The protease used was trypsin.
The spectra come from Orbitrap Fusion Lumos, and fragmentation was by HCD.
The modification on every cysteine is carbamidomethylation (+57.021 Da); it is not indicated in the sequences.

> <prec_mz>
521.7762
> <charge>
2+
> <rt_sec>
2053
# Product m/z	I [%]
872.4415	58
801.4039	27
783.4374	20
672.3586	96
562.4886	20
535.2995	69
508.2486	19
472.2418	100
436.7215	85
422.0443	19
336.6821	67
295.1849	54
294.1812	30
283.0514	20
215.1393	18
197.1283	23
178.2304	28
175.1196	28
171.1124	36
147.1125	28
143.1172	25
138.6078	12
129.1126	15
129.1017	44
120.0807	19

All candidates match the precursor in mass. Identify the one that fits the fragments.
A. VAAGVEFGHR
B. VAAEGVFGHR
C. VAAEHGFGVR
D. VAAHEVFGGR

Answer: C (VAAEHGFGVR). Matches (b and y ions) = 6 for A, 8 for B, 10 for C and 8 for D.

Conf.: confident, 99%
Fragment annotation: y9^2 (472.2418); y6 (672.3586); y8^2 (436.7215); y5 (535.2995); y6^2 (336.6821); y8 (872.4415); b2 (171.1124); y1 (175.1196); y7 (801.4039); a2 (143.1172); b5 (508.2486); imm. F (120.0807); imm. R (129.1126)